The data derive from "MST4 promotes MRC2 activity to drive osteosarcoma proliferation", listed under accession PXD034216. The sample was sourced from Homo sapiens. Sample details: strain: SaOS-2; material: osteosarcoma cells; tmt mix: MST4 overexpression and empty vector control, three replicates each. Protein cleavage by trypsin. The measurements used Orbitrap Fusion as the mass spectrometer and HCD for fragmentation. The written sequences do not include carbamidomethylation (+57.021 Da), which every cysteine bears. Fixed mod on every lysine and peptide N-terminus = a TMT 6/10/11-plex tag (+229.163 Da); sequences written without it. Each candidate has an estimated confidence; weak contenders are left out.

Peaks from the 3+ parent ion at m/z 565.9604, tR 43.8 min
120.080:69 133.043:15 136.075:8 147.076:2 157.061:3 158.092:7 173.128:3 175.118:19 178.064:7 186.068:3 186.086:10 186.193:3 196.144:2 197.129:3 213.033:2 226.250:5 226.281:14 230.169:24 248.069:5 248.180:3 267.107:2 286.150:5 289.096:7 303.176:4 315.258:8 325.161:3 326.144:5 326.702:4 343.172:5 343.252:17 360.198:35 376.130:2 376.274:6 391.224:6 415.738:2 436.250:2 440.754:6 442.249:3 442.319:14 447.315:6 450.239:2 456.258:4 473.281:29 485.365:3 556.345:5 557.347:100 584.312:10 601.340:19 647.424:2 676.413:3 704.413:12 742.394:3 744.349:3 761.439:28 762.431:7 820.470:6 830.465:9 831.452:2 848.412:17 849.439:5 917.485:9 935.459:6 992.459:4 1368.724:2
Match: IVDFGSSCQLGQR
Probability correct: 0.99
Lower-ranked matches: nothing close
Calculated monoisotopic mass: 1694.8613 Da | Mass error: -1.1 ppm | Explained intensity: 74% | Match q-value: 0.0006 | Order taken from the database: S6-C8
Identified fragments:
  557.347 b3
  120.080 imm F
  360.198 y3
  473.281 y4
  761.439 b5
  230.169 tag ion
  601.340 y5
  175.118 y1
  343.252 b1
  133.043 imm C(cam)
  442.319 b2
  704.413 b4
  186.086 int GQ
  584.312 y5-NH3
  917.485 b7-H2O
  830.465 b6-H2O
  315.258 a1
  289.096 int CQ
  158.092 y1-NH3
  248.069 int SC
  343.172 y3-NH3
  286.150 y2-NH3
  992.459 y9
  303.176 y2
  456.258 y4-NH3
  744.349 y6-NH3
  376.130 int SCQ